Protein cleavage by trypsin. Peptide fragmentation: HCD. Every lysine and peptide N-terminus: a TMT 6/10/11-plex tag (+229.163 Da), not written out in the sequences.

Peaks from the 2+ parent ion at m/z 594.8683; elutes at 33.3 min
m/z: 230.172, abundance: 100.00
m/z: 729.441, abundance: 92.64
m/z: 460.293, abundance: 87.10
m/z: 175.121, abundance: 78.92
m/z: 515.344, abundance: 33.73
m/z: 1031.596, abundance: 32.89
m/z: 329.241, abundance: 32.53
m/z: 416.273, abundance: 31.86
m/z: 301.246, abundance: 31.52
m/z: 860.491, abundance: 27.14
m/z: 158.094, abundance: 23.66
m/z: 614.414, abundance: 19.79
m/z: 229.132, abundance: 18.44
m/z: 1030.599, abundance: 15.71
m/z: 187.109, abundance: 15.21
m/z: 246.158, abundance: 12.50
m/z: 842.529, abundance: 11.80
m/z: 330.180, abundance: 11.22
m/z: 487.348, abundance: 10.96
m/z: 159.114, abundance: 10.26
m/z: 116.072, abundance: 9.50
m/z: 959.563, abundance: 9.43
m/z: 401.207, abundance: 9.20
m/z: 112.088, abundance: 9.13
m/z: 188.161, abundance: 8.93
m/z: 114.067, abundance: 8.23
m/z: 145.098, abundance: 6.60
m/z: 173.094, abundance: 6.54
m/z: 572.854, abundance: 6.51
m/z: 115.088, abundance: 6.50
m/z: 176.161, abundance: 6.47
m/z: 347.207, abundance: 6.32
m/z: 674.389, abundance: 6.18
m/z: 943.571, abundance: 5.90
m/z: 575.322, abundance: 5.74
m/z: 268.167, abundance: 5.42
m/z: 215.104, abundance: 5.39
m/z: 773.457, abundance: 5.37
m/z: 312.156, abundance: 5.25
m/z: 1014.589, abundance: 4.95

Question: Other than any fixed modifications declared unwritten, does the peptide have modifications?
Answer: No.

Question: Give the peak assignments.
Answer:
112.088,imm. R-NH3
145.098,TA-CO internal
158.094,y1-NH3
159.114,SV-CO internal
173.094,TA internal
175.121,y1
187.109,SV internal
215.104,VD internal
229.132,y2-NH3
230.172,whole tag
246.158,y2
301.246,a1
329.241,b1
330.180,y3-NH3
347.207,y3
401.207,SVVD internal
416.273,b2
460.293,y4
487.348,a3
515.344,b3
575.322,y5
614.414,b4
674.389,y6
729.441,b5
773.457,y7
842.529,b6
860.491,y8
943.571,b7

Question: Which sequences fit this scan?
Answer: VSVVDLTAR
Estimated confidence: almost certain
Alternative assignments: -

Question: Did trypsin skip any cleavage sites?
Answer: Missed cleavages: none.